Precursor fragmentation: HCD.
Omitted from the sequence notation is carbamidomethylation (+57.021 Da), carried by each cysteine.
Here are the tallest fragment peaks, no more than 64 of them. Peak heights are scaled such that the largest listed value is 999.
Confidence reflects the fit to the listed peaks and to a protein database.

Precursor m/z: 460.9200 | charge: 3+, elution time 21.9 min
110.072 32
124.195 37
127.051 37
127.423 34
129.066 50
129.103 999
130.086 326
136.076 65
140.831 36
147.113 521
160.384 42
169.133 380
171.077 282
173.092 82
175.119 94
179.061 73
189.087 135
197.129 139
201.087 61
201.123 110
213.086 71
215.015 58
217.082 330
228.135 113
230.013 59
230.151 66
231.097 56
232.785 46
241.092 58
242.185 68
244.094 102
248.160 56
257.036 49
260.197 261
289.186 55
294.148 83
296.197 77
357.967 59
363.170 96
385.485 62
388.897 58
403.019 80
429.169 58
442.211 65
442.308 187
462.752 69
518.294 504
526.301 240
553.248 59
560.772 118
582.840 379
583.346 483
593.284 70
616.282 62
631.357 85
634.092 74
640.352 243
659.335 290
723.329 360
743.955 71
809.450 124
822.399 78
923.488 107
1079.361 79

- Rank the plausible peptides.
  TDLKNYKGNSIK - firm, 99%

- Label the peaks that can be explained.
  147.113 is y1; 260.197 is y2; 518.294 is y5; 809.450 is y7; 923.488 is y8; 526.301 is y9^2+; 582.840 is y10^2+; 388.897 is y10^3+; 640.352 is y11^2+; 217.082 is b2; 129.103 is y1-H2O; 130.086 is y1-NH3; 242.185 is y2-H2O; 189.087 is a2; 136.076 is Imm-Y; 583.346 is y10^2+ isotope